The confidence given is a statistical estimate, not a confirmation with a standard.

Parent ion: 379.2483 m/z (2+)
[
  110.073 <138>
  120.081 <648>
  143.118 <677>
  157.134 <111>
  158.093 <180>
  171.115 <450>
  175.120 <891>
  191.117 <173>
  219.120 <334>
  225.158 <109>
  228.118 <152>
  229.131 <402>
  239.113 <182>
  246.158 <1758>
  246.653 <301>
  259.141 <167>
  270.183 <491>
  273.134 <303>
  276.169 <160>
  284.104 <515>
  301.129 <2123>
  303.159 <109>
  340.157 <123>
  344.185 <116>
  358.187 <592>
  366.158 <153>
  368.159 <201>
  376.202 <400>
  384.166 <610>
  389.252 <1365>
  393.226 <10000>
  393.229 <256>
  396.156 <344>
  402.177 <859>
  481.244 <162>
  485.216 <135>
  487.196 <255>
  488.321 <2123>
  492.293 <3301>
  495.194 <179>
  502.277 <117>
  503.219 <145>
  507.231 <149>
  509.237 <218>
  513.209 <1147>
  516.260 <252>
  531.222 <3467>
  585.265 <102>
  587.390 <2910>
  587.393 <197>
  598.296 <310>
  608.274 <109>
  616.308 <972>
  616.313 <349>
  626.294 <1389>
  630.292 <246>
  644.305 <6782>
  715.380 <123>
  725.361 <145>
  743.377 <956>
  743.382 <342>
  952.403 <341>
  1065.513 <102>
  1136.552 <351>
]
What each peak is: 175.12 = y1; 276.17 = y2; 389.25 = y3; 488.32 = y4; 587.39 = y5; 171.12 = b2; 270.18 = b3; 158.09 = y1-NH3; 259.14 = y2-NH3; 143.12 = a2
Rank 1: GIVVLTR [confident, 98%]
Elemental formula: C34H64N10O9 | Theoretical neutral mass: 756.4858 Da | Precursor error: -4.9 ppm | Explained intensity: 18% | Residues the ladder does not order: G1-I2

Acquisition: enzyme=trypsin.